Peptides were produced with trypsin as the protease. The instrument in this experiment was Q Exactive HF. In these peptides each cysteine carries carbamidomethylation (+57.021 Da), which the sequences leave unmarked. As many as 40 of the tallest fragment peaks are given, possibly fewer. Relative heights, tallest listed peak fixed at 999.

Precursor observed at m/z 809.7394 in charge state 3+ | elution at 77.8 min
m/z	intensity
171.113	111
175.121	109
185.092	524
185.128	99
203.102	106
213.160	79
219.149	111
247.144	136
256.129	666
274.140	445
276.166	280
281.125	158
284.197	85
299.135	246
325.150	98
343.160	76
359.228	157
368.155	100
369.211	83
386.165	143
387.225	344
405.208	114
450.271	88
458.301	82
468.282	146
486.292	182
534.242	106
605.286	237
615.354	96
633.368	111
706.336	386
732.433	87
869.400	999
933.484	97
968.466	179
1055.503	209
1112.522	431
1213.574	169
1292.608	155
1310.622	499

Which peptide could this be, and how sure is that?
TTALVFVSPSNPTGSVYTAEETR (secure)

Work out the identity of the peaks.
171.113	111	unassigned
175.121	109	y1
185.092	524	b2-18
185.128	99	internal AL
203.102	106	b2
213.160	79	internal LV
219.149	111	internal VF-28
247.144	136	internal VF
256.129	666	b3-18
274.140	445	b3
276.166	280	y2
281.125	158	internal PSN-18
284.197	85	internal ALV
299.135	246	internal PSN
325.150	98	unassigned
343.160	76	internal PTGS
359.228	157	a4
368.155	100	unassigned
369.211	83	b4-18
386.165	143	internal SPSN
387.225	344	b4
405.208	114	y3
450.271	88	unassigned
458.301	82	unassigned
468.282	146	b5-18
486.292	182	b5
534.242	106	unassigned
605.286	237	y5
615.354	96	b6-18
633.368	111	b6
706.336	386	y6
732.433	87	b7
869.400	999	y7
933.484	97	unassigned
968.466	179	y8
1055.503	209	y9
1112.522	431	y10
1213.574	169	y11
1292.608	155	y12-18
1310.622	499	y12